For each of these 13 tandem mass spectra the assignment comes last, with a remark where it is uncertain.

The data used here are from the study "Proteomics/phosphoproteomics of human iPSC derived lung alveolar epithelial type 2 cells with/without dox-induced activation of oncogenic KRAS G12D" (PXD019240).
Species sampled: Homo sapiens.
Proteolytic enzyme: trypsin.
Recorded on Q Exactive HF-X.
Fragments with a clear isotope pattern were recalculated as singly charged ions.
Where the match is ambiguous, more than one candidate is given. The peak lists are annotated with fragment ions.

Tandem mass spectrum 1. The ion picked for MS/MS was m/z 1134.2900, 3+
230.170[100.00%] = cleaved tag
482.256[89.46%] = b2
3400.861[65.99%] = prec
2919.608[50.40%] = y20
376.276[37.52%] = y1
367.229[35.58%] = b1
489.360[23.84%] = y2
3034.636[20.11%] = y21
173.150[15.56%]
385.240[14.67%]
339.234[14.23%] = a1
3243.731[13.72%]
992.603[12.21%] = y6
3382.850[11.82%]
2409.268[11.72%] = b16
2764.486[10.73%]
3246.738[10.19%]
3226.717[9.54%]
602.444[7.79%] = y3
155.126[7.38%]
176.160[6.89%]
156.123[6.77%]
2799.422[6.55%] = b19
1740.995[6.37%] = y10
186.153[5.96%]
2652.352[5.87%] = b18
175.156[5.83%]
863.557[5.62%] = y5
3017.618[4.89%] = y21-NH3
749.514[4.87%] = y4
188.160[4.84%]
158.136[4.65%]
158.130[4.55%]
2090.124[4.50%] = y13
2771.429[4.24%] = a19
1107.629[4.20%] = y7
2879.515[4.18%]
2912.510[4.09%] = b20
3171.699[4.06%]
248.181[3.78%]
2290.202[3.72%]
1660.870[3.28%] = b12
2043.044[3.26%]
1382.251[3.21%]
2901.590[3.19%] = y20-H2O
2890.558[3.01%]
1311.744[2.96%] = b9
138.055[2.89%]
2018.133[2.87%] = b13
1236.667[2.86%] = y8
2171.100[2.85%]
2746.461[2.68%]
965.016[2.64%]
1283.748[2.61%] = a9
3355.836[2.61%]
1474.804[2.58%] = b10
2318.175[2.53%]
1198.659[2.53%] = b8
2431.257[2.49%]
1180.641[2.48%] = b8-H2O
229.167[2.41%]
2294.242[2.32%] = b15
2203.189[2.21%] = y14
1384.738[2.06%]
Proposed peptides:
1) (tmt)-HN(deam)GTGGK(tmt)SIYGEK(tmt)FEDENFILK(tmt) - 0.98
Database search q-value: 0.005
Protein: Peptidyl-prolyl cis-trans isomerase A (PPIA, P62937)
Organism: Homo sapiens
Order not fixed by the main ion series: G3-S8, G11-E12

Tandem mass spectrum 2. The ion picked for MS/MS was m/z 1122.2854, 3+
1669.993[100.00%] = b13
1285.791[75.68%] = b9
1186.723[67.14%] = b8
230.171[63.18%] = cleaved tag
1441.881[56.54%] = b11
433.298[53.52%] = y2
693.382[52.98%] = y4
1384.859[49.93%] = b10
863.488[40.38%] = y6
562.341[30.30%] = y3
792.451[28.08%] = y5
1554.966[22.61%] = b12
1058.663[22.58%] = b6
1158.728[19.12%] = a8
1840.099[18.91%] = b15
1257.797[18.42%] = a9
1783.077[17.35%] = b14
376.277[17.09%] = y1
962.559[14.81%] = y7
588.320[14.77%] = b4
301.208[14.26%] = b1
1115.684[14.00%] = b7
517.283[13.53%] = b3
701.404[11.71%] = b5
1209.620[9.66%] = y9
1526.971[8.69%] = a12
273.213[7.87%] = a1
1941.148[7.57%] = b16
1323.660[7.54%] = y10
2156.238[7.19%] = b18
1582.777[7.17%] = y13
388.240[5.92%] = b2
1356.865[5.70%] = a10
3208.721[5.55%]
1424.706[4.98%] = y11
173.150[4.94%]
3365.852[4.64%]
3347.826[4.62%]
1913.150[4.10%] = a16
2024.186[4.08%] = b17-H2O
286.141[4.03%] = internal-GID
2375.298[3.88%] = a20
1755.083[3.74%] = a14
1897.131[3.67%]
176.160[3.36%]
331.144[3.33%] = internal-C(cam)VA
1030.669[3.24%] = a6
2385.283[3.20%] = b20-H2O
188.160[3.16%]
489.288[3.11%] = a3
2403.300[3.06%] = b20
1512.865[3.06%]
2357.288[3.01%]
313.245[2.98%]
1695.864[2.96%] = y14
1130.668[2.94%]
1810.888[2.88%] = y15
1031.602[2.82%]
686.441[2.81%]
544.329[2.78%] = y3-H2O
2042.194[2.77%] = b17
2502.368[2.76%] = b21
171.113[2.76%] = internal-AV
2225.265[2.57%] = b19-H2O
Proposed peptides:
1) (tmt)-ASEAIK(tmt)GAVVGIDLGTTNSC(cam)VAVMEGK(tmt) - 0.99
Protein: Stress-70 protein, mitochondrial (HSPA9, P38646)
Organism: Homo sapiens
Specificity: one end was not made by the enzyme
Order not fixed by the main ion series: S19-C20

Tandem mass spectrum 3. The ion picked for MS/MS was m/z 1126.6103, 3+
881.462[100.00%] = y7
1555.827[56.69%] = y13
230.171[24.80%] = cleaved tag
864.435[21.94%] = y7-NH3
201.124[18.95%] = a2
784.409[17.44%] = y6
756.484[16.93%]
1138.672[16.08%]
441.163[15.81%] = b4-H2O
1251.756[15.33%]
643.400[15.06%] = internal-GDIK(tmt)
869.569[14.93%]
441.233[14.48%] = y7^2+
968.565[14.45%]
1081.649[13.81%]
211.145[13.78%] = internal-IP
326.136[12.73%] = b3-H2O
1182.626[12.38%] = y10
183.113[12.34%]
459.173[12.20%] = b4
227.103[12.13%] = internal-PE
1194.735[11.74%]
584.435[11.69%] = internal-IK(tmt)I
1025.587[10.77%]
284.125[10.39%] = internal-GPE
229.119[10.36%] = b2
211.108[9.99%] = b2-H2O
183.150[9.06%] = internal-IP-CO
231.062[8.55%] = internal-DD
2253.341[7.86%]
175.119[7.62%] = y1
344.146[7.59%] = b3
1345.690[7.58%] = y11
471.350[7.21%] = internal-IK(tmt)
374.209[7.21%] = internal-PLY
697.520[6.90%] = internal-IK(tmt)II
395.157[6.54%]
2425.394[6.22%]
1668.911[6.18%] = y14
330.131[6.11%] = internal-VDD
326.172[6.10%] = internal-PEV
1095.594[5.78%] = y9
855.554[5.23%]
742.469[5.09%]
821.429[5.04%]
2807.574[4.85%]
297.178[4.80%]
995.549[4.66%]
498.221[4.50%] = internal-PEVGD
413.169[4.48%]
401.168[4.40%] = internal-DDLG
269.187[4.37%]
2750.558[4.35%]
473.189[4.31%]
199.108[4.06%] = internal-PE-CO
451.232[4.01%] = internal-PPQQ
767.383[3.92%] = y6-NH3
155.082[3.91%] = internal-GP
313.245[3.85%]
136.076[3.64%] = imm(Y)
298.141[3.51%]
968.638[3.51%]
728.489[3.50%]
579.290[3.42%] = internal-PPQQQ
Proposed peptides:
1) EVDDLGPEVGDIK(tmt)IIPLYSTLPPQQQQR - 0.90
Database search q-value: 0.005
Protein: ATP-dependent RNA helicase DHX15 (DHX15, O43143)
Organism: Homo sapiens
Order not fixed by the main ion series: E1-V2, L5-I14, P16-L17, T20-L21, P23-Q27

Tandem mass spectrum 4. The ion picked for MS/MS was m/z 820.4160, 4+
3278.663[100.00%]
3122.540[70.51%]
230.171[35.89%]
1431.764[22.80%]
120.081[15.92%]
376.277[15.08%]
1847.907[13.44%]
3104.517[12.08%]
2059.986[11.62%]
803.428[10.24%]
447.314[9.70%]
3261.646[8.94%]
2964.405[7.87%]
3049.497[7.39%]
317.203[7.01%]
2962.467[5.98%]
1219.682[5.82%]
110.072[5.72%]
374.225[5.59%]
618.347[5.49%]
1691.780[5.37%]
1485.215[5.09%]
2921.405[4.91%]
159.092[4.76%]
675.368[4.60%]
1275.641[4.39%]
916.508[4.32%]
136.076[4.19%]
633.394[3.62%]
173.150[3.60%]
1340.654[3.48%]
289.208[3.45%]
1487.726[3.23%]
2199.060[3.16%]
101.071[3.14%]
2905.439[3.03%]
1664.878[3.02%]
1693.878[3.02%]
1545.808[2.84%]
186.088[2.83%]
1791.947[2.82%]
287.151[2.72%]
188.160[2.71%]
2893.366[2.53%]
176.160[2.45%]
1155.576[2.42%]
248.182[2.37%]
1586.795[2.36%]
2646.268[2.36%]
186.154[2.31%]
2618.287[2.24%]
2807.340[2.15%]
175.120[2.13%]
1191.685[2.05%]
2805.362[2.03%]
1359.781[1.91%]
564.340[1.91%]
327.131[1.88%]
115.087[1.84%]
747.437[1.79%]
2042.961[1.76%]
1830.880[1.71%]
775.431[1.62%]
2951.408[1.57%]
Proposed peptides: no confident match

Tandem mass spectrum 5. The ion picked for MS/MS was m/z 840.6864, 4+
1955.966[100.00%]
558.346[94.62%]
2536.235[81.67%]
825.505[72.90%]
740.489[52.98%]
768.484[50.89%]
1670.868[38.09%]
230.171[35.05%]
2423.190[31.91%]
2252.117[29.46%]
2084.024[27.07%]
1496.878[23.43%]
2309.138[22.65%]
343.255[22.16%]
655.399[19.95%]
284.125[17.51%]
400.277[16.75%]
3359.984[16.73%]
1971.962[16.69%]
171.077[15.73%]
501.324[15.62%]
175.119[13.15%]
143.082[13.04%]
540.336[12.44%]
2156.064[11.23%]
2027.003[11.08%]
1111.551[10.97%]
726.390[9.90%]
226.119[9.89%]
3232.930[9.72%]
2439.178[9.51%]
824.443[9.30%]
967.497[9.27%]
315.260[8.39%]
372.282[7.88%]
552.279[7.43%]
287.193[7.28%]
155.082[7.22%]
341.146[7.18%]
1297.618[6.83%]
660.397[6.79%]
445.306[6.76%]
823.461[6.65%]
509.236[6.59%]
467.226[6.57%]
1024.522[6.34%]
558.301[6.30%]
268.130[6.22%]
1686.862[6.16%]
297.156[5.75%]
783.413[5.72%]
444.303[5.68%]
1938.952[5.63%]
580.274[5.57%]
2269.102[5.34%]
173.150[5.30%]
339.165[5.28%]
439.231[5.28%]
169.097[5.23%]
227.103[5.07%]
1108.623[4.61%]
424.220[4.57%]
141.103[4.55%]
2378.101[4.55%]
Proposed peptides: no confident match

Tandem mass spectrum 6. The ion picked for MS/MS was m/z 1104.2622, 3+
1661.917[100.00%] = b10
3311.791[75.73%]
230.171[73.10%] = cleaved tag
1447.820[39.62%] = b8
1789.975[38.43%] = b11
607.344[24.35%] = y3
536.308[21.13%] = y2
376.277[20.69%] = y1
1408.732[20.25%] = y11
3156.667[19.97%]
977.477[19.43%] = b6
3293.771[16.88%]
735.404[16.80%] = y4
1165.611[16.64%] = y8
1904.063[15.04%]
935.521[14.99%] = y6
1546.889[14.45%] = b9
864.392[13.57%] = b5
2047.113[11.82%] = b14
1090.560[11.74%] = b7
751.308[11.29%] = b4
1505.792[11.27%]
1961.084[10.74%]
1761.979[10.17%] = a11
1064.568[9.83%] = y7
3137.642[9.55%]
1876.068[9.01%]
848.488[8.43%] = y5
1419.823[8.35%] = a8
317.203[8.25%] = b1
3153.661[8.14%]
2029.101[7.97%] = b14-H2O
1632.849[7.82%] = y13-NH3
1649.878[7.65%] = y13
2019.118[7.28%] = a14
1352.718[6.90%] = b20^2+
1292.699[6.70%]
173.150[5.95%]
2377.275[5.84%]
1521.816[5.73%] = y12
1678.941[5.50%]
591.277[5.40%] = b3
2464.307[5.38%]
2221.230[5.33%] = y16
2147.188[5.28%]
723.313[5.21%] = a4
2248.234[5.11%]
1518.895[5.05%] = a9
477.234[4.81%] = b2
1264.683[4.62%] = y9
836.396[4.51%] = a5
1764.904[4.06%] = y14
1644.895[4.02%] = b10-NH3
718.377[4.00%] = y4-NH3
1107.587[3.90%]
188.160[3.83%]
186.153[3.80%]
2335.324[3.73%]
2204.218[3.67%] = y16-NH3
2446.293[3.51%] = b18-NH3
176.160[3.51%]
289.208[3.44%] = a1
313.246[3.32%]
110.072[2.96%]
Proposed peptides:
1) (tmt)-SC(cam)NC(cam)LLLK(tmt)VN(deam)QIGSVTESLQAC(cam)K(tmt) - 0.99
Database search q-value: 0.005
Protein: Alpha-enolase (ENO1, P06733)
Organism: Homo sapiens
Order not fixed by the main ion series: G13-S14

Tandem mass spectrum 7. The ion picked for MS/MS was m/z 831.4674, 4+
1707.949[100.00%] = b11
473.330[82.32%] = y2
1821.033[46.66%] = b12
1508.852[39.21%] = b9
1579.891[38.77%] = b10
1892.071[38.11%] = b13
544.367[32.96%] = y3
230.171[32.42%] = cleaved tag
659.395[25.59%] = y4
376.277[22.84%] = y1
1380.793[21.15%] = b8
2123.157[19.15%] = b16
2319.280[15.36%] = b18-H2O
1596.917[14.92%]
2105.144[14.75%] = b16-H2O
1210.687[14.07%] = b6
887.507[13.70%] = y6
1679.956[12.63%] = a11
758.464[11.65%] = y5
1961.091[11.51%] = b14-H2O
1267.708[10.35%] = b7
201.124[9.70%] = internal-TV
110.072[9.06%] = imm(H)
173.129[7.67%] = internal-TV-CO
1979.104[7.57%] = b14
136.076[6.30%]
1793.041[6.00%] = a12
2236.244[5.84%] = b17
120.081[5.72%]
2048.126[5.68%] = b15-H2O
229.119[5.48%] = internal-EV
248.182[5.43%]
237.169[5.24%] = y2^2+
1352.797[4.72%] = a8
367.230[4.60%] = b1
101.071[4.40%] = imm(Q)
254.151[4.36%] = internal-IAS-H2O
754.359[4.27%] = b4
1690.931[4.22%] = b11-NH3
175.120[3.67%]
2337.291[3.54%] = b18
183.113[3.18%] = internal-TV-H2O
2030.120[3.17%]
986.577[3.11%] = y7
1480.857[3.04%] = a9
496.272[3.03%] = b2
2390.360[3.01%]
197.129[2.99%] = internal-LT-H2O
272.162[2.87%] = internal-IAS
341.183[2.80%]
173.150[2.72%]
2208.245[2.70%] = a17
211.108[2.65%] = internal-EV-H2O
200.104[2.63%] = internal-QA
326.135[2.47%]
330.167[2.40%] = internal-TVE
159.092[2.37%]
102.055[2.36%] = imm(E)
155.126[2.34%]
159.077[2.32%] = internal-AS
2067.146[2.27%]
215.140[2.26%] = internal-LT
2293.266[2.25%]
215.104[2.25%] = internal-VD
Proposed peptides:
1) (tmt)-HEEEVK(tmt)GLQAQIASSGLTVEVDAPK(tmt) - 0.99
Protein: Keratin, type I cytoskeletal 18 (KRT18, P05783)
Organism: Homo sapiens
Specificity: one end was not made by the enzyme
Order not fixed by the main ion series: V5-K6, S15-G16

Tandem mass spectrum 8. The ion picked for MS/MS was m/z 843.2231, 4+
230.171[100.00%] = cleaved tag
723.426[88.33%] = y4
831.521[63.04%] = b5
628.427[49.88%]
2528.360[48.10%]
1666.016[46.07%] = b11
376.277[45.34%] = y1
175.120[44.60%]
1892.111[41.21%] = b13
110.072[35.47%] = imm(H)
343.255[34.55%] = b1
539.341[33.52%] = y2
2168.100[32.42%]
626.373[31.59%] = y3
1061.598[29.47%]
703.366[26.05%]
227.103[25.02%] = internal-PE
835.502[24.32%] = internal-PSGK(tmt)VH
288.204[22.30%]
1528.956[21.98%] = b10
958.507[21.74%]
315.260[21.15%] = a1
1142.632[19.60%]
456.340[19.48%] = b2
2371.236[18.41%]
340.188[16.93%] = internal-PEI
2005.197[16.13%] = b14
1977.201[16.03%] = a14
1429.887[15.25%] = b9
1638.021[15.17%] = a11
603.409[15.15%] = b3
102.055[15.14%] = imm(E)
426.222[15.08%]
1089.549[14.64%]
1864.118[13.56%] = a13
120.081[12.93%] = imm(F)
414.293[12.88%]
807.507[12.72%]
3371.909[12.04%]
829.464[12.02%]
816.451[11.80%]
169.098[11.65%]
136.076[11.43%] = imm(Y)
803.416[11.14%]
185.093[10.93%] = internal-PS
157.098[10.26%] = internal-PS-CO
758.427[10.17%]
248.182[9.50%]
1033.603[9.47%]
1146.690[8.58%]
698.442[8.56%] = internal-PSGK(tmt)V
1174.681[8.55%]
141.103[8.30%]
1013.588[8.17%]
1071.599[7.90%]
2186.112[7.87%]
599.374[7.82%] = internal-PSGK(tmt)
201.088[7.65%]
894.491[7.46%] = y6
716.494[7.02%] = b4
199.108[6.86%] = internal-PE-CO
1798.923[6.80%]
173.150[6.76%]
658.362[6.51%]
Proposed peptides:
1) (tmt)-ILFLDPSGK(tmt)VHPEIINEN(deam)GNPSYK(tmt) - 0.70
2) (tmt)-ILFLDPSGK(tmt)VHPEIIN(deam)ENGNPSYK(tmt) - 0.15
Protein: Thioredoxin domain-containing protein 12 (TXNDC12, O95881)
Organism: Homo sapiens

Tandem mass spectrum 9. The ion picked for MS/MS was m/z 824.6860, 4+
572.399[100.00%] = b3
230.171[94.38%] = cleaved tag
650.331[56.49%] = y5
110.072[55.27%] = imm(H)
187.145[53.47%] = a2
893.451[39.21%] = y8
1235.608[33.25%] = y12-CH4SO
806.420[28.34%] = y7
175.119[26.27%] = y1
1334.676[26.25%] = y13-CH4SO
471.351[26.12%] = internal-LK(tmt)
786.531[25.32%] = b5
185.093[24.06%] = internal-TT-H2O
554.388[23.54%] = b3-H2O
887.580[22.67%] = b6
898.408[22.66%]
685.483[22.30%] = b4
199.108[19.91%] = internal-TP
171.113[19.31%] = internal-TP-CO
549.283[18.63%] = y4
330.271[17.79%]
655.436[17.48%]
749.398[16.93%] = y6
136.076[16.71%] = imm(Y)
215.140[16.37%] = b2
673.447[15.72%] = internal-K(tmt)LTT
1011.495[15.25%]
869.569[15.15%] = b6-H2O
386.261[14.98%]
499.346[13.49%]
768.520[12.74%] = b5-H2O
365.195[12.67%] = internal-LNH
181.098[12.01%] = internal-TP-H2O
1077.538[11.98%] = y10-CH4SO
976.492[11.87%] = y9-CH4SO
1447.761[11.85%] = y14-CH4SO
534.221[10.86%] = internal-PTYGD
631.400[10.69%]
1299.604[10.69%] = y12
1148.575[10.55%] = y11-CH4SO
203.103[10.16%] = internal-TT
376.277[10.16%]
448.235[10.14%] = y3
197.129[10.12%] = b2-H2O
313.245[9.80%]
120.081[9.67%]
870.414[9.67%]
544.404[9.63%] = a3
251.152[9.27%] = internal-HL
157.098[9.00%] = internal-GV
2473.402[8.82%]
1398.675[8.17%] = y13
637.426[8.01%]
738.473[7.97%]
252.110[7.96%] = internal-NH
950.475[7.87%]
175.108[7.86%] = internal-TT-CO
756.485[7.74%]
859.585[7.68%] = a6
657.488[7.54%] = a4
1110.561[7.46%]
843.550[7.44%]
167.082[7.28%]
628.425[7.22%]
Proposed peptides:
1) TLK(tmt)LTTPTYGDLNHLVSATM(ox)SGVTTC(cam)LR - 0.99
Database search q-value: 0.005
Order not fixed by the main ion series: T1-L2, P7-L15, S17-M20, C26-L27

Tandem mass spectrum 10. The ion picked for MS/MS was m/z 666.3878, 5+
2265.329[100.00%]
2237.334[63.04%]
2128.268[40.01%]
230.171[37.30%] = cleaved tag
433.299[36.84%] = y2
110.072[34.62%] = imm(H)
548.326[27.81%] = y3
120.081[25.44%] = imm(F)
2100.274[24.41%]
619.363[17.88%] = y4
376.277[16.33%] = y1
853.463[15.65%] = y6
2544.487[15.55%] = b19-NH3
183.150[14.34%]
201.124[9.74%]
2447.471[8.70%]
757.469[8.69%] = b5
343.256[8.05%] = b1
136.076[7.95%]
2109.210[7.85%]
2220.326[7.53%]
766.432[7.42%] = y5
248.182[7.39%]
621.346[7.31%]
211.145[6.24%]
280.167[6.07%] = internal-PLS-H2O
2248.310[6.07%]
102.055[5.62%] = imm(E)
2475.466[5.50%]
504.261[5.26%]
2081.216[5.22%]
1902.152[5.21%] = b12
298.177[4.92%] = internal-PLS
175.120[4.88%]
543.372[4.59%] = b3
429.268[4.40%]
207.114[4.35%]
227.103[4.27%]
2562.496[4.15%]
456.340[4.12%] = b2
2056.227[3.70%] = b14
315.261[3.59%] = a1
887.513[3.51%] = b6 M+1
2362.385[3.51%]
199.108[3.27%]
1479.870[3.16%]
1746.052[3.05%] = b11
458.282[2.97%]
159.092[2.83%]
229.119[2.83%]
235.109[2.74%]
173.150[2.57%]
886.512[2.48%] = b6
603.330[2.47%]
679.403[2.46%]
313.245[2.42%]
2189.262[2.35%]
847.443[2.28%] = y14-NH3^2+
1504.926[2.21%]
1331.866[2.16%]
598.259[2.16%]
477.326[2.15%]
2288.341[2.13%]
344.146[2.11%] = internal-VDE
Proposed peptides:
1) (tmt)-IISVDEIFK(tmt)IERPGAHPLSFADGK(tmt) selected as M+1 - 0.99
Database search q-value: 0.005
Protein: E3 ubiquitin-protein ligase UHRF2 (UHRF2, Q96PU4)
Organism: Homo sapiens
Order not fixed by the main ion series: V4-D5, I7-E11, P13-G14, A15-L18

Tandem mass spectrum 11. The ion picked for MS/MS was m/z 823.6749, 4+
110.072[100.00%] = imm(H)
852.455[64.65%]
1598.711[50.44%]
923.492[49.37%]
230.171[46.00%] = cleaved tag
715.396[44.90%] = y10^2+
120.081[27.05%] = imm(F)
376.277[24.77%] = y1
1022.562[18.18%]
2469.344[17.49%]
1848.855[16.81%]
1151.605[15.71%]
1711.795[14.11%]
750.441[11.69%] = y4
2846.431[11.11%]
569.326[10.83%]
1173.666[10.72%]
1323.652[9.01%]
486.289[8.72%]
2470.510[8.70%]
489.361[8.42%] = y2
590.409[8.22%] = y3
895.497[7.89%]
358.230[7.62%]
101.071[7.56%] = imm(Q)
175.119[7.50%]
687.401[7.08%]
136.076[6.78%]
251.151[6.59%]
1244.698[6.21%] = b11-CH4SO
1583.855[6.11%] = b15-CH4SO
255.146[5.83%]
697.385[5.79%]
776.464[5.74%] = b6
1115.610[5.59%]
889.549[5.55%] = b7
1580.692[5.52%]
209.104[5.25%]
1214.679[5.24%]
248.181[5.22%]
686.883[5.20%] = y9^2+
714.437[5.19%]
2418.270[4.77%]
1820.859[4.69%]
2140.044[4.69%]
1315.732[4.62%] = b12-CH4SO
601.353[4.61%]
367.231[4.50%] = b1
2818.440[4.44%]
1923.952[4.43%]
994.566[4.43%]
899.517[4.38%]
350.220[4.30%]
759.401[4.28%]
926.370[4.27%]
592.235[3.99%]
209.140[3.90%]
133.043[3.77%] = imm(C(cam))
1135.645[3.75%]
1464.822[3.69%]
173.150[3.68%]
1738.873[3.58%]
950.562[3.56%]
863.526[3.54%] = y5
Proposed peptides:
1) (tmt)-HVGPGVLSM(ox)ANAGPNTNGSQFFIC(cam)TIK(tmt) - 0.85
Protein: Peptidyl-prolyl cis-trans isomerase F, mitochondrial (PPIF, P30405)
Organism: Homo sapiens
Order not fixed by the main ion series: V2-V6, S8-N17, S19-F22

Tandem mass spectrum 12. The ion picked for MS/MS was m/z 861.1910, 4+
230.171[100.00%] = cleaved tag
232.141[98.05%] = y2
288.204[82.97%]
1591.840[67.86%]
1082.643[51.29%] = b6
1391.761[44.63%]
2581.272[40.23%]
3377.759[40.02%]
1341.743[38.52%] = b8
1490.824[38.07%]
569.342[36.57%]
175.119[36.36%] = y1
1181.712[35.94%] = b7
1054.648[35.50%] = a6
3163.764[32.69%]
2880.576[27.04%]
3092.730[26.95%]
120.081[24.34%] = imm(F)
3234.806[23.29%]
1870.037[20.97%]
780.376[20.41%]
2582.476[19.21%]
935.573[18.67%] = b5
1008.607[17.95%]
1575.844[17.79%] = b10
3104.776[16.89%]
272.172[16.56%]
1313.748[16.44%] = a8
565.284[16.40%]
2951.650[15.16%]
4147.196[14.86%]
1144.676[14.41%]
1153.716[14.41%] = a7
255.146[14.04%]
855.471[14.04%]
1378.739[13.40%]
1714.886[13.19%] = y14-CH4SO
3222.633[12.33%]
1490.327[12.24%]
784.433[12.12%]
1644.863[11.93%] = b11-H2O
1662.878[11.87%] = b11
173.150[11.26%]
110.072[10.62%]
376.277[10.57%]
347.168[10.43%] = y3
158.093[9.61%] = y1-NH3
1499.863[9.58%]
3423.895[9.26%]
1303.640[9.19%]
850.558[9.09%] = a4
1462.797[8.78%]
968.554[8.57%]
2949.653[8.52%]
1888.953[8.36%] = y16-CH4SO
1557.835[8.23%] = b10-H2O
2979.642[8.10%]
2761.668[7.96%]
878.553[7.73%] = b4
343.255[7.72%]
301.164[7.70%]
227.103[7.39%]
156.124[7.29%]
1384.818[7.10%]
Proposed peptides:
1) (tmt)-SK(tmt)GFGFVC(cam)FSSPEEATK(tmt)AVTEM(ox)N(deam)GR selected as M+1 - 0.90
Order not fixed by the main ion series: S1-F4, F9-S10, P12-M22

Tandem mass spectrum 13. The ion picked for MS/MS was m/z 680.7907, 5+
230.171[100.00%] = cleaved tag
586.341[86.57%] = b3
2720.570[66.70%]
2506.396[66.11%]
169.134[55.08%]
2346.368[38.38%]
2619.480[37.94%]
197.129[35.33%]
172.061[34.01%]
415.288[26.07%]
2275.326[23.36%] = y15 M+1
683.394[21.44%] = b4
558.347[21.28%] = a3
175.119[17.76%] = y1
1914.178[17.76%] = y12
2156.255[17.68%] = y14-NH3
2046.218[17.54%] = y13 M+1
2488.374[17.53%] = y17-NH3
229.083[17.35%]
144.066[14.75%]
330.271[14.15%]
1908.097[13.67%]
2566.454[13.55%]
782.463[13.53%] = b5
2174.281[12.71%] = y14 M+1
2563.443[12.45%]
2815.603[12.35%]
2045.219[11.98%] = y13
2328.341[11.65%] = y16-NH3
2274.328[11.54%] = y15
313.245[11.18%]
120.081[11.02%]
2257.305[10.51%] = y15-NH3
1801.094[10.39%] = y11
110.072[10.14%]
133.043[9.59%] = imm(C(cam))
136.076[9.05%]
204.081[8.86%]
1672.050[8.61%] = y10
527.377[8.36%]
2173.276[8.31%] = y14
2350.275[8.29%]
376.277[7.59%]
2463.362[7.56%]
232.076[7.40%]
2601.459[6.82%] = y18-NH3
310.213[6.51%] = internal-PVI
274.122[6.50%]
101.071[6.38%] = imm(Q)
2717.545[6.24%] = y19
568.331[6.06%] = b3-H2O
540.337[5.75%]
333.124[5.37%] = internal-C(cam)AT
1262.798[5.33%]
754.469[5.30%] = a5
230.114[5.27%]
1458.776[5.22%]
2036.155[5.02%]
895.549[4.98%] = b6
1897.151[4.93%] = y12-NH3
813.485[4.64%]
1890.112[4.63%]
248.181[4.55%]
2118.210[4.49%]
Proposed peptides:
1) (tmt)-AGK(succ)PVIC(cam)ATQMLESMIK(tmt)K(tmt)PRPTR - 0.90
Protein: Pyruvate kinase PKM (PKM, P14618)
Organism: Homo sapiens
Order not fixed by the main ion series: A1-K3, C7-A8, S14-T22